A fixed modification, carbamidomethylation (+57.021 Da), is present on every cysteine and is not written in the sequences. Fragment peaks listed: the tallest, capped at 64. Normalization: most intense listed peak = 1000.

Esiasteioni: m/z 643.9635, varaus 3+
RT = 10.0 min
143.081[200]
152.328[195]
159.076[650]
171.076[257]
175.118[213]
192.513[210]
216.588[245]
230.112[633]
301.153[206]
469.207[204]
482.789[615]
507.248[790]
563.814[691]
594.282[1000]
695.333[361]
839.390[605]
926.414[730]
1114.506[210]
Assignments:
m/z 143.081: int. AA
m/z 159.076: b2
m/z 175.118: y1
m/z 230.112: b3
m/z 301.153: b4
m/z 469.207: b6-NH3
m/z 507.248: y5
m/z 594.282: y6
m/z 695.333: y7
m/z 839.390: y9
m/z 926.414: y10
m/z 1114.506: y12
Matches:
  TGAAANAGTTSTSGSTSGSTSR [90%]
Mods: none
Formula: C72H124N26O36
Theoretical neutral mass: 1928.8672 Da
Precursor mass error: +0.8 ppm
Intensity explained: 72%
Backbone bonds with an ion: 10 of 21
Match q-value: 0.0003
Protein's organism: Frankia alni
Measured neutral mass: 1928.869 Da
Residues the ladder does not order: T1-G2, A5-T10, S11-T12, G14-S15, G18-S21

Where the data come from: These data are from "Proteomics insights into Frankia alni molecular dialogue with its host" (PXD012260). Source organism: Frankia alni ACN14a. Experimental condition: strain: ACN14a. Protein cleavage by trypsin. Mass spectrometer used: Q Exactive.